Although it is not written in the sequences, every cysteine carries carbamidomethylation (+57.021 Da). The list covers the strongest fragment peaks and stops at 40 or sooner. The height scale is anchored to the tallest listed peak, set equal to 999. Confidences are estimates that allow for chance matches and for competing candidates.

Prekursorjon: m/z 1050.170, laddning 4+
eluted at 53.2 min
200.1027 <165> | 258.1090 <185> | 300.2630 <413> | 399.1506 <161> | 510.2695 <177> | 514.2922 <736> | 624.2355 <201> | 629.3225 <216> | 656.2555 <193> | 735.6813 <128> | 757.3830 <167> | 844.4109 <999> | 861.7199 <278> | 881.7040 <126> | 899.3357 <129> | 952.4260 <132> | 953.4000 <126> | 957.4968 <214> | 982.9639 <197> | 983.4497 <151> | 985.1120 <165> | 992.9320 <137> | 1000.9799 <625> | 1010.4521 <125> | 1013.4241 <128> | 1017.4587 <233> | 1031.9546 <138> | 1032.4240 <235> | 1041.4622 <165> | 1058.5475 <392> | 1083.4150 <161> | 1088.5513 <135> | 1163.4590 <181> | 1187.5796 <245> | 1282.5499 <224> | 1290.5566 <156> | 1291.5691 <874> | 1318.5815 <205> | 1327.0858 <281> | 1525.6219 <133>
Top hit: QASEQENEDS[Phospho]M[Oxidation]AEAPESNHPEDQETMETISQDPEHK[Label:2H(4)]
Est. probability: 85%
Alternative assignments: none of these, probability 15%
Modified residues: phosphorylation on S10, oxidation on M11 and a SILAC label on K36
Matched intensity: 55%
Taxon: Homo sapiens
Observed mass: 4196.651 Da
Peak annotations:
  200.1027 b2
  258.1090 internal-EQ
  399.1506 b4-NH3
  514.2922 y4
  629.3225 y5
  656.2555 b6-NH3
  757.3830 y6
  844.4109 y7
  899.3357 b8-NH3
  952.4260 y16-NH3 2+
  957.4968 y8
  1058.5475 y9
  1187.5796 y10
  1282.5499 y22-H2O 2+
  1291.5691 y22 2+
  1318.5815 y23-NH3 2+
  1327.0858 y23 2+

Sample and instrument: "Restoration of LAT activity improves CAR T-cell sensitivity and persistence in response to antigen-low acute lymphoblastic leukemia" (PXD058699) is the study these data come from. This sample is of Homo sapiens origin. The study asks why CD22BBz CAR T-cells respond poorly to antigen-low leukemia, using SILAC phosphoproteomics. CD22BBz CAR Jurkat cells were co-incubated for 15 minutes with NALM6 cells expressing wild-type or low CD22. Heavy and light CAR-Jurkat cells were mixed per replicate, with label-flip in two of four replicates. Experimental condition: strain: Jurkat (CD22BBz CAR clone) co-incubated with NALM6; material: cells; time: 15 min co-incubation; extract: phosphopeptides (TiO2 and Fe-NTA enrichment); fraction: high pH fraction 5. Proteins were digested with trypsin. Mass spectrometer Q Exactive HF-X, fragmentation HCD.